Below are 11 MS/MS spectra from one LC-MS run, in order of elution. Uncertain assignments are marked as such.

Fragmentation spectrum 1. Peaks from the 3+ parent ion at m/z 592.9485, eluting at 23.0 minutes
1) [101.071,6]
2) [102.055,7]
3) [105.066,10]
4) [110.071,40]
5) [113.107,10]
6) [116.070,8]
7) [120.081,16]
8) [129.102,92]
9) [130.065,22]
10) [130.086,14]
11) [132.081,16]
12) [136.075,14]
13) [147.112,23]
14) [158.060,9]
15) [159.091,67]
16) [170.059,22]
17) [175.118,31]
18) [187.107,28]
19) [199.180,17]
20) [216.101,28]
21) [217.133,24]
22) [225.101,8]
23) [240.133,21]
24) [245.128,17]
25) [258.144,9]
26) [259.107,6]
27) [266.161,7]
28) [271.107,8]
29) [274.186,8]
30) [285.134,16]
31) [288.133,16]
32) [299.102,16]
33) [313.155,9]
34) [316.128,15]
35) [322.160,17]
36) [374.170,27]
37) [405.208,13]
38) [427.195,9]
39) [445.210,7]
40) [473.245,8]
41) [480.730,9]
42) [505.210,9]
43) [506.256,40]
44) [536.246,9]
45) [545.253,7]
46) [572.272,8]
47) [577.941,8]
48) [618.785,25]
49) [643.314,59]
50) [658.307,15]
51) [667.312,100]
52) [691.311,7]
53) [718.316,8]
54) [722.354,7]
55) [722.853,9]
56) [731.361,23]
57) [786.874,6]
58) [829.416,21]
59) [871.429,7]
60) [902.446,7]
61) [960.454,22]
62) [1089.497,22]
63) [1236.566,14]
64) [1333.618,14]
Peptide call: WEKPFEMK[Carboxymethyl]HTTER
Certainty: more likely than not, 75%
Peak labels: 667.31 [y10++], 159.09 [imm W], 643.31 [y5], 506.26 [y4], 110.07 [imm H], 175.12 [y1], 374.17 [PFE internal], 618.79 [y9++], 217.13 [PF-CO internal], 731.36 [y11++], 1089.50 [y8], 960.45 [y7], 829.42 [y6], 240.13 [EK-H2O internal], 245.13 [PF internal], 322.16 [y5++], 120.08 [imm F], 288.13 [a2], 658.31 [y10-H2O++], 316.13 [b2], 1236.57 [y9], 1333.62 [y10], 405.21 [y3], 313.16 [y5-H2O++], 258.14 [EK internal], 505.21 [PFEM internal], 427.20 [b3-NH3], 722.85 [y11-NH3++], 536.25 [y8-H2O++], 480.73 [y7++], 545.25 [y8++], 102.06 [imm E], 722.35 [y11-H2O++], 691.31 [PFEMK[Carboxymethyl] internal], 445.21 [y10+++], 786.87 [y12-H2O++]

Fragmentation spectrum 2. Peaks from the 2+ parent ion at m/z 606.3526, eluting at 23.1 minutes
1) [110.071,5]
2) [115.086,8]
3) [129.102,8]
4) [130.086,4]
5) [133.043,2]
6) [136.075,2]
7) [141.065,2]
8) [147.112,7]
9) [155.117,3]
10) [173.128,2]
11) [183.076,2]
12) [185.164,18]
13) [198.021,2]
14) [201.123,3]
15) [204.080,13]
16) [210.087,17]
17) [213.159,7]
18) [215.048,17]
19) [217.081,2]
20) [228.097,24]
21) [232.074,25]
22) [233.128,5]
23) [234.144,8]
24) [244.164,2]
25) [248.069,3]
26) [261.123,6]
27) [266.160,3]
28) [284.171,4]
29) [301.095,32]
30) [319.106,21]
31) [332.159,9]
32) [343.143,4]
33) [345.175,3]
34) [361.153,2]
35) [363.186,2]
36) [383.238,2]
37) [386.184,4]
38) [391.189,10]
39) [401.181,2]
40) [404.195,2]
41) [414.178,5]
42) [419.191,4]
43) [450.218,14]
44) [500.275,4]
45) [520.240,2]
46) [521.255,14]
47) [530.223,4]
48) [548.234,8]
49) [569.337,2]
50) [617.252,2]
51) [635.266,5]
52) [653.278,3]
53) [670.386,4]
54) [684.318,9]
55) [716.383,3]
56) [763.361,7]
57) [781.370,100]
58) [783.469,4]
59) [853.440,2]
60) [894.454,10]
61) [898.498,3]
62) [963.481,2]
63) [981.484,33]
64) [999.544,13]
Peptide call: LVTDLTK[Carboxymethyl]VHK
Certainty: about even, 40%
Peak labels: 185.16 [a2], 999.54 [y8], 129.10 [y1-H2O], 213.16 [b2], 147.11 [y1], 110.07 [imm H], 500.28 [y8++], 670.39 [y5], 130.09 [y1-NH3], 783.47 [y6], 284.17 [y2], 898.50 [y7], 266.16 [y2-H2O], 383.24 [y3], 569.34 [y4]

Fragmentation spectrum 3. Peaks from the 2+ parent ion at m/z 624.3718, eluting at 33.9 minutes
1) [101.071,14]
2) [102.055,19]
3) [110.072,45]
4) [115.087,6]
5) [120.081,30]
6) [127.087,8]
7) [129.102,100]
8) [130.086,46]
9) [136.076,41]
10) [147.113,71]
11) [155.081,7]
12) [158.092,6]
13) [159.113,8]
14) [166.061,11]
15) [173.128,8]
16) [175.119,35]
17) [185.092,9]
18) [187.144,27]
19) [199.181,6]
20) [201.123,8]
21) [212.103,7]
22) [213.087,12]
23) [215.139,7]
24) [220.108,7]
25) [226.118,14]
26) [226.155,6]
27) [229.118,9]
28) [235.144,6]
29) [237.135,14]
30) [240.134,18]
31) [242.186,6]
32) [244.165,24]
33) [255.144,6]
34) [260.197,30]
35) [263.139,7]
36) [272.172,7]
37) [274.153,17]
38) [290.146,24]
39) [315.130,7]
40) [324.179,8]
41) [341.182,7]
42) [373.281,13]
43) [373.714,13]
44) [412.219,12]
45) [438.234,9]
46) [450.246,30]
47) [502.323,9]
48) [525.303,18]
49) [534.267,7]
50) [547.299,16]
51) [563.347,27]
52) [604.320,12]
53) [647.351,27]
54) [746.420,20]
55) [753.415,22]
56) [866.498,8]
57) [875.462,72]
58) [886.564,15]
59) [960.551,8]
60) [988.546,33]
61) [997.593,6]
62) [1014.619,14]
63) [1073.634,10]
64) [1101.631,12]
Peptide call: KPPPS[Dehydrated]KEELLK
Certainty: about even, 40%
Not ruled out: KPPPSKE[Dehydrated]ELLK - about even, 40%
Peak labels for the leading candidate: 129.10 [y1-H2O], 875.46 [b8], 147.11 [y1], 130.09 [y1-NH3], 988.55 [b9], 260.20 [y2], 746.42 [b7], 102.06 [imm E], 373.71 [b7++], 373.28 [y3], 1101.63 [b10], 1073.63 [a10], 438.23 [b8++], 502.32 [y4], 960.55 [a9], 226.16 [b2], 242.19 [y2-H2O]

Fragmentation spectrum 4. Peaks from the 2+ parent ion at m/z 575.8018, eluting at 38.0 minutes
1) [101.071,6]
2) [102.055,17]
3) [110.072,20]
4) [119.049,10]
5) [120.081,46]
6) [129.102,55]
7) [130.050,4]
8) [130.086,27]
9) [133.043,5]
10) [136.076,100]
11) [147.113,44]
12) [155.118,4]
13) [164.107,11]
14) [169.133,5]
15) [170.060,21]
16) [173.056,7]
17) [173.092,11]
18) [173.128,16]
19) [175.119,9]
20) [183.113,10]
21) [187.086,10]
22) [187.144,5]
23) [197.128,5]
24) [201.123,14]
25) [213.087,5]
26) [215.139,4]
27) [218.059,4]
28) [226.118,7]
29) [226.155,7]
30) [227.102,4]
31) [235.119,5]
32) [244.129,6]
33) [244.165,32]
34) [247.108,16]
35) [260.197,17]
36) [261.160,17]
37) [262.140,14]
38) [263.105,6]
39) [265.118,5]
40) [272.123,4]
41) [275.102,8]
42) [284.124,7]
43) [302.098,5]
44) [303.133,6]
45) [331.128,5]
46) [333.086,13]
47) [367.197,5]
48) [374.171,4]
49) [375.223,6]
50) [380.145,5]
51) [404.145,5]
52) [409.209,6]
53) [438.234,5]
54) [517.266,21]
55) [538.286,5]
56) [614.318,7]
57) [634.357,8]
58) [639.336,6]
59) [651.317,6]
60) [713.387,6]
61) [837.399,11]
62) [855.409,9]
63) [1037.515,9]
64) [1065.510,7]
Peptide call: LSIS[Dehydrated]ETYDLK
Certainty: about even, 40%
Not ruled out: LSISE[Dehydrated]TYDLK - less likely, 35%; LS[Dehydrated]ISETYDLK - less likely, 5%
Peak labels for the leading candidate: 136.08 [imm Y], 129.10 [y1-H2O], 147.11 [y1], 130.09 [y1-NH3], 260.20 [y2], 102.06 [imm E], 173.13 [a2], 201.12 [b2], 837.40 [y7], 183.11 [b2-H2O], 1037.52 [y9], 375.22 [y3], 639.34 [y5], 380.15 [TYD internal], 538.29 [y4]

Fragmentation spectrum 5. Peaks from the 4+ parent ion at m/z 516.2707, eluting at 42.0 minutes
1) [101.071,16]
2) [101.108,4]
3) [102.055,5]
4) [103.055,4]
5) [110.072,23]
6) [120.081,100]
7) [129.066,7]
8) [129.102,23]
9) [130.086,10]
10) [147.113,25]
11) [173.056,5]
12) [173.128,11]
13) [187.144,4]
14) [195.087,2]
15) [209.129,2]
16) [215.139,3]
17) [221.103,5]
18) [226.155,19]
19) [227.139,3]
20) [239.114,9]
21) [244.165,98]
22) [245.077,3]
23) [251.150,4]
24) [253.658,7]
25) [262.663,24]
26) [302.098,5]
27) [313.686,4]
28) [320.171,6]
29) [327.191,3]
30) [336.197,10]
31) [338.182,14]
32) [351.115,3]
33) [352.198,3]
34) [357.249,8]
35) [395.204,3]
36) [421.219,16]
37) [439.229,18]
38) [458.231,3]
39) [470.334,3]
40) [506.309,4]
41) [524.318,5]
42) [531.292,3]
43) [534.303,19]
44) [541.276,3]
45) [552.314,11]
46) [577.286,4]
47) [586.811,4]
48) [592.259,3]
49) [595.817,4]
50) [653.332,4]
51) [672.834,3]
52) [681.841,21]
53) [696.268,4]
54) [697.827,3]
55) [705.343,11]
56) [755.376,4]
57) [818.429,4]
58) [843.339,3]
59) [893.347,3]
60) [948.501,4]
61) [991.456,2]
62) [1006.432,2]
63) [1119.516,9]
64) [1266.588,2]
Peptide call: KFLDGNELTLADC[Carbamidomethyl]NLLPK selected as M+1
Certainty: about even, 40%
Not ruled out: KFLDGNELTLADC[Carbamidomethyl]N[Deamidated]LLPK - less likely, 25%; KFLDGN[Deamidated]ELTLADC[Carbamidomethyl]NLLPK - less likely, 20%
Peak labels for the leading candidate: 120.08 [imm F], 244.17 [y2], 147.11 [y1], 129.10 [y1-H2O], 226.16 [y2-H2O], 421.22 [y7-H2O++], 338.18 [b6++], 130.09 [y1-NH3], 357.25 [y3], 173.06 [DG internal], 102.06 [imm E], 187.14 [LT-CO internal], 101.11 [a1], 470.33 [y4], 215.14 [LT internal], 227.14 [y2-NH3]

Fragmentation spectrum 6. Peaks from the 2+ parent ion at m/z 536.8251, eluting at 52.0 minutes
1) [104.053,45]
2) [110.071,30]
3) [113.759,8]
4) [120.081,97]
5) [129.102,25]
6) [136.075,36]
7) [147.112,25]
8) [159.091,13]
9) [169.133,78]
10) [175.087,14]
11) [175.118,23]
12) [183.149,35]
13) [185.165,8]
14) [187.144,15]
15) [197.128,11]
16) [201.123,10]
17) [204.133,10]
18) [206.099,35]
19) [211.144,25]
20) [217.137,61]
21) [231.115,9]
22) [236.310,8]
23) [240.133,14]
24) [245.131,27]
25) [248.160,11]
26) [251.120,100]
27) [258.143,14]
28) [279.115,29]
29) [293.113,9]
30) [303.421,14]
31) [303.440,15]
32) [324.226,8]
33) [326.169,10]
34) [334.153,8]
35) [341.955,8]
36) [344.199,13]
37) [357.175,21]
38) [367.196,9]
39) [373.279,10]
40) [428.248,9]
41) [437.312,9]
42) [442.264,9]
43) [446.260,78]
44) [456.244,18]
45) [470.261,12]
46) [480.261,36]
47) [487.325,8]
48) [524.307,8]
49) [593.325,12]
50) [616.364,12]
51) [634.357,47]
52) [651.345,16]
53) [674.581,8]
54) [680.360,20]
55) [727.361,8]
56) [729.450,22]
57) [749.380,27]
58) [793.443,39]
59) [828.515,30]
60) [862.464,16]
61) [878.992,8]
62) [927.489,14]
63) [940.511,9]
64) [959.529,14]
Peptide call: IMVIENIIK
Certainty: highly likely, 90%
Chemical formula: C49H89N11O13S
Calculated monoisotopic mass: 1071.6362 Da
Peak labels: 217.14 [a2], 104.05 [imm M], 828.52 [y7], 245.13 [b2], 147.11 [y1], 129.10 [y1-H2O], 729.45 [y6], 344.20 [b3], 616.36 [y5], 373.28 [y3], 487.33 [y4]

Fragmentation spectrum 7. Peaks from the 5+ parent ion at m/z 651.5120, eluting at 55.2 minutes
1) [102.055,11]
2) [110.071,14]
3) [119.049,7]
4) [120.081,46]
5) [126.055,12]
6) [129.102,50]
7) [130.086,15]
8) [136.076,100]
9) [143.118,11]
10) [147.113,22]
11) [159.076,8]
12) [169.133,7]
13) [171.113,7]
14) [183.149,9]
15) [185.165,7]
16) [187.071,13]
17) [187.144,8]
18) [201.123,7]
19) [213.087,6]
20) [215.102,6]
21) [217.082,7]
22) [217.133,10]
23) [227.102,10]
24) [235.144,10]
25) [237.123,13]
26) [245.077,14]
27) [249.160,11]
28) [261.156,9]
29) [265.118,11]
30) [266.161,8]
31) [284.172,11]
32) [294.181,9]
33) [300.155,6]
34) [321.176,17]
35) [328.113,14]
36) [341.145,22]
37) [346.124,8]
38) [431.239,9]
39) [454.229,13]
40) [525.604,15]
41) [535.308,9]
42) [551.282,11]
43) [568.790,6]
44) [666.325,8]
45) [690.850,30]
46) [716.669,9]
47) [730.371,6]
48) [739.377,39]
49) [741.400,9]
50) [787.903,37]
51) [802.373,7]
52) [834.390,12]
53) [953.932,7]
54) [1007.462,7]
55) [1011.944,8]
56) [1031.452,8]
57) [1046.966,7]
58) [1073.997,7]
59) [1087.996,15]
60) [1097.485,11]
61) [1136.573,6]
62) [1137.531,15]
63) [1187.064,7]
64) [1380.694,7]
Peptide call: DAIPENLPPLTADFAEDKDVC[Cysteinyl]KNYQEAK
Certainty: less likely, 30%
Peak labels: 136.08 [imm Y], 129.10 [y1-H2O], 120.08 [imm F], 147.11 [y1], 130.09 [y1-NH3], 187.07 [b2], 834.39 [y21+++], 102.06 [imm E], 1097.49 [y18++], 159.08 [a2], 201.12 [y2-NH3], 953.93 [y15++], 1046.97 [y17++], 300.16 [b3]

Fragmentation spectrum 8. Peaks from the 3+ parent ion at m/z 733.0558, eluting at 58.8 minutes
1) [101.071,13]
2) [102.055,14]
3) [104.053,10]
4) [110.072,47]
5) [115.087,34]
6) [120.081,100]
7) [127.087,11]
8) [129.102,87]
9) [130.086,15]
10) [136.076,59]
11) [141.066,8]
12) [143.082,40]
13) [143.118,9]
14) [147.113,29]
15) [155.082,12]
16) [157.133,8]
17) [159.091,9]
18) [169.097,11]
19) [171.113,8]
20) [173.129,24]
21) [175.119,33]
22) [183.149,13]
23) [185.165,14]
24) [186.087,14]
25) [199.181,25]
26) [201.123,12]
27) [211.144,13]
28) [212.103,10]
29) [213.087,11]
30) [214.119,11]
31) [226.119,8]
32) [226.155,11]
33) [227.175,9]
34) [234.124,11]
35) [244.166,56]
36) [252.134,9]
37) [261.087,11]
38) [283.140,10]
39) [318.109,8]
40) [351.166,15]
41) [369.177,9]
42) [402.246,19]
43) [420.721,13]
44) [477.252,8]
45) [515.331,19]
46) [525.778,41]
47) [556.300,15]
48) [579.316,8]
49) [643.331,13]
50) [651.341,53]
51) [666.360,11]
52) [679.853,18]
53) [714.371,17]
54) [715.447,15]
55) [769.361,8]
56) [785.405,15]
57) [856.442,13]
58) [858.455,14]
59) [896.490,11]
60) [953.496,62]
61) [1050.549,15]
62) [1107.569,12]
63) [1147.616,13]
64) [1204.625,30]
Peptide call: LLN[Ammonia-loss]GTPLFGPPGPPAAASPFHR
Certainty: more likely than not, 70%
Peak labels: 120.08 [imm F], 953.50 [y9], 651.34 [y13++], 110.07 [imm H], 525.78 [y10++], 143.08 [AA internal], 115.09 [AA-CO internal], 175.12 [y1], 1204.63 [y12], 199.18 [a2], 679.85 [y14++], 714.37 [y6], 556.30 [y4], 785.41 [y7], 1050.55 [y10], 858.46 [y17++], 856.44 [y8], 211.14 [PL internal], 1147.62 [b12], 183.15 [PL-CO internal], 643.33 [y5], 1107.57 [y11], 155.08 [GP internal], 169.10 [PA internal], 127.09 [GP-CO internal], 896.49 [b9], 214.12 [AAA internal], 227.18 [b2], 369.18 [LN[Ammonia-loss]GT internal], 252.13 [GPP internal], 477.25 [y9++], 579.32 [b6]

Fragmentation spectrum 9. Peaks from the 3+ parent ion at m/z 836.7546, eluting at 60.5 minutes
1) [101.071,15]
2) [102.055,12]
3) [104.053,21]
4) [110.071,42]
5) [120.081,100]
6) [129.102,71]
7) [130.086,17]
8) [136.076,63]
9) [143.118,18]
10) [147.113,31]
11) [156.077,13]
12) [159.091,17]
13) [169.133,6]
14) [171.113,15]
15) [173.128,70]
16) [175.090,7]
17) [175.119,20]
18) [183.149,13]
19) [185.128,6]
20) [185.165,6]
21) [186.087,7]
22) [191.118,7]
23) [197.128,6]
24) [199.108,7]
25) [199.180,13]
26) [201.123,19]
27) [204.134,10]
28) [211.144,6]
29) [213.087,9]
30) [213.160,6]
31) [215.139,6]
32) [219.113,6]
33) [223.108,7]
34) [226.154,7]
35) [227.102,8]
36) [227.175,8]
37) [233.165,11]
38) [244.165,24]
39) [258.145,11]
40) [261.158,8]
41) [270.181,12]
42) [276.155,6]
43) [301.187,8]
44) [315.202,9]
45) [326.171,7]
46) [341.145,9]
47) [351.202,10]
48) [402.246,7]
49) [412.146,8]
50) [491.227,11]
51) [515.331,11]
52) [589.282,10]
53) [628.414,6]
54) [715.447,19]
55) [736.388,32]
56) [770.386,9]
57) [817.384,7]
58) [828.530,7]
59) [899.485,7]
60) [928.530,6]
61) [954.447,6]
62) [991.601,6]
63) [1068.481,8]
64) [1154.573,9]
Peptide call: TVGGKEDVIWELLNHAQ[Deamidated]EHFGK
Certainty: highly likely, 85%
Chemical formula: C113H170N30O35
Calculated monoisotopic mass: 2507.2445 Da
Peak labels: 120.08 [imm F], 129.10 [y1-H2O], 173.13 [a2], 110.07 [imm H], 147.11 [y1], 201.12 [b2], 159.09 [imm W], 130.09 [y1-NH3], 102.06 [imm E], 258.15 [b3], 204.13 [y2], 351.20 [y3], 1154.57 [y20++], 1068.48 [y9], 899.49 [b9], 817.38 [y7], 954.45 [y8]

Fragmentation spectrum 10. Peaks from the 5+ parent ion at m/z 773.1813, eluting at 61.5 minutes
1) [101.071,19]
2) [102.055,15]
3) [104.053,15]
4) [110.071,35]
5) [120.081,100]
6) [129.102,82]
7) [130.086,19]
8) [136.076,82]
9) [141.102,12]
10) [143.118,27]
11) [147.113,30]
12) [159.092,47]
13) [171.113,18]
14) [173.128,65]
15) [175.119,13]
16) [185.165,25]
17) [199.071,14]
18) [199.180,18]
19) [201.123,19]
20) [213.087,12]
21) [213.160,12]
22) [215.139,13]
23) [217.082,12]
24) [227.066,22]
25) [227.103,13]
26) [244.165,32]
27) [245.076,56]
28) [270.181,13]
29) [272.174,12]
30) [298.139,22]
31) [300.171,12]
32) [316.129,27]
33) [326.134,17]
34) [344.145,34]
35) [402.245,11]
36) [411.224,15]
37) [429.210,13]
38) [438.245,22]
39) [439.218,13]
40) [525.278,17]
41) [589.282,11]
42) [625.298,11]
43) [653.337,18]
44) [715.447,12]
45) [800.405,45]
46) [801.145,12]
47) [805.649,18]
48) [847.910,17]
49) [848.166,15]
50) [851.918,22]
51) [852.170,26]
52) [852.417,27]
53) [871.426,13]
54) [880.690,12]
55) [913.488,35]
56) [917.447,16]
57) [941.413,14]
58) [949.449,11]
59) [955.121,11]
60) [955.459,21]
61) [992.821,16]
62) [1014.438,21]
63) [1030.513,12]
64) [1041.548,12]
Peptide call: EDVIWELLNHAQEHFGK[Carboxymethyl]DKPDNFQLFQSPHGK
Certainty: less likely, 15%
Not ruled out: EDVIWELLNHAQEHFGKDK[Carboxymethyl]PDNFQLFQSPHGK - less likely, 15%
Peak labels for the leading candidate: 120.08 [imm F], 129.10 [y1-H2O], 245.08 [b2], 159.09 [imm W], 800.41 [y7], 913.49 [y8], 110.07 [imm H], 344.15 [b3], 147.11 [y1], 316.13 [WE internal], 185.17 [VI-CO internal], 438.25 [y4], 227.07 [b2-H2O], 955.46 [y24+++], 130.09 [y1-NH3], 101.07 [imm Q], 653.34 [y6], 326.13 [b3-H2O], 525.28 [y5], 917.45 [y23+++], 102.06 [a1], 429.21 [IWE internal], 439.22 [b4-H2O], 213.09 [PD internal], 213.16 [VI internal], 272.17 [IW-CO internal], 1041.55 [y9], 217.08 [a2], 300.17 [IW internal], 625.30 [b5-H2O]

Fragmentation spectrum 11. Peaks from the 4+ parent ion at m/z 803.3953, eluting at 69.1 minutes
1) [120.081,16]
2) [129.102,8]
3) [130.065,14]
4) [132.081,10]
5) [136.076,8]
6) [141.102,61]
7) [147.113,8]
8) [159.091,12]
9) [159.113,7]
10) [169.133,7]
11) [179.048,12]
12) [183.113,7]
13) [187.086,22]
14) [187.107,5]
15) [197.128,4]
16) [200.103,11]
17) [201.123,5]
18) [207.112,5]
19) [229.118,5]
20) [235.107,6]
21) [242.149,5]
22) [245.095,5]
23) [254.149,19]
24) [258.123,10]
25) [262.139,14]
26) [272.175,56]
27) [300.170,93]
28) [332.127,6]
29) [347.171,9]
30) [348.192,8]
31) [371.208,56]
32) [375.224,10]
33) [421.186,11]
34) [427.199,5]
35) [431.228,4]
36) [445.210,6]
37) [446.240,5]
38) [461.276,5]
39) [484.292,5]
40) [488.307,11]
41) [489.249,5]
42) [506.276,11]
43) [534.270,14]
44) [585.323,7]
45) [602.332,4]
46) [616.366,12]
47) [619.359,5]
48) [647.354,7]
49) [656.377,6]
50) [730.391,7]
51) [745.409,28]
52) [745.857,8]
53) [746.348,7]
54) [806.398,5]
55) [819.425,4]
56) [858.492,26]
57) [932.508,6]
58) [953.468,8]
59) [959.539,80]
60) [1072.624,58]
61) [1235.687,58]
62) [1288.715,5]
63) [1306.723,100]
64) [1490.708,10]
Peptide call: no peptide assigned

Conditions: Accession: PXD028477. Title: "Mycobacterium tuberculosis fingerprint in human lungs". Species listed for the study: Homo sapiens and Mycobacterium tuberculosis H37Rv. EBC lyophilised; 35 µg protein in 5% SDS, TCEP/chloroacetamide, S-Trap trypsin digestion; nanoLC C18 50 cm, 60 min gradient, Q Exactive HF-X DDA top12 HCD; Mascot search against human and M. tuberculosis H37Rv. Recorded for this sample: material: exhaled breath condensate; extract: total protein, trypsin digest. Protease for the digest: trypsin. Spectra from Q Exactive HF-X.